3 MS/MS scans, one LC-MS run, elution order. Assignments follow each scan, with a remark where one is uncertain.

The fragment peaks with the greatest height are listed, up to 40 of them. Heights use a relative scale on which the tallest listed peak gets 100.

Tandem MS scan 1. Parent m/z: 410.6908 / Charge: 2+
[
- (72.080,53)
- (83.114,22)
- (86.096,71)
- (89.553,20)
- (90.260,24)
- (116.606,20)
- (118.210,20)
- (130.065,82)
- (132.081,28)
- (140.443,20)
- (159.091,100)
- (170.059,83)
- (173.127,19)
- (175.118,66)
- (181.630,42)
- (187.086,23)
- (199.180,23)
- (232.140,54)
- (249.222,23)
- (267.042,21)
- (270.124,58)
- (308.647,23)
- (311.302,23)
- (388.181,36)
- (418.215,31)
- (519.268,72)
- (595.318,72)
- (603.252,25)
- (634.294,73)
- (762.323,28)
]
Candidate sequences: none found

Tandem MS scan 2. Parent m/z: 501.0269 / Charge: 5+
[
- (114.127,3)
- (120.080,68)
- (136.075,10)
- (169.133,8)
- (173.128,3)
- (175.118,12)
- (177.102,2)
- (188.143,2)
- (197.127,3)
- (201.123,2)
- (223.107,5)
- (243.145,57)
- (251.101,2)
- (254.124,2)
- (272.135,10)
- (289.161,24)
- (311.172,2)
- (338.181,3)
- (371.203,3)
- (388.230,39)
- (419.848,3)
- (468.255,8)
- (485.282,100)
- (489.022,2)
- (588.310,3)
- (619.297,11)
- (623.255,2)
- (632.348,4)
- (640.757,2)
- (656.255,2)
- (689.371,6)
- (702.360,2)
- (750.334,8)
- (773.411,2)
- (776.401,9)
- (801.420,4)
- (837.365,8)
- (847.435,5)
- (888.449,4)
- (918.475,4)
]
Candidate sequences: unknown

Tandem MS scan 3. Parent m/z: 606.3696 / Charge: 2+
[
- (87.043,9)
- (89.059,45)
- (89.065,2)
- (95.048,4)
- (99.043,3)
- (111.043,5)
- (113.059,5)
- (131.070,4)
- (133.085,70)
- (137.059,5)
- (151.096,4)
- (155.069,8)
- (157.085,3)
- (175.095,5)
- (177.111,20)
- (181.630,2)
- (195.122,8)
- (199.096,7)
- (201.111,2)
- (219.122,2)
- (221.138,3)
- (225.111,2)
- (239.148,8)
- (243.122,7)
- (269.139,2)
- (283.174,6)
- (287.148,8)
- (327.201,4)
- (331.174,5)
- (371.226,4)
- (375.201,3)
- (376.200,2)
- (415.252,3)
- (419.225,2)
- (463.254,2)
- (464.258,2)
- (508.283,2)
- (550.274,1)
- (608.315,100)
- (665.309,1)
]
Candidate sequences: not identified

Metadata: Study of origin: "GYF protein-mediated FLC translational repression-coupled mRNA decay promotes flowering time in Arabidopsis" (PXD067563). Organism of origin: Arabidopsis thaliana. Recorded for this sample: material: seedlings; time: 1 week old; genotype: wild type; treatment: GFP-Trap pull-down; extract: GFP-Trap immunoprecipitate, on-bead digest. The proteins had been digested by trypsin. Fragmentation by HCD; spectra measured on Orbitrap Eclipse.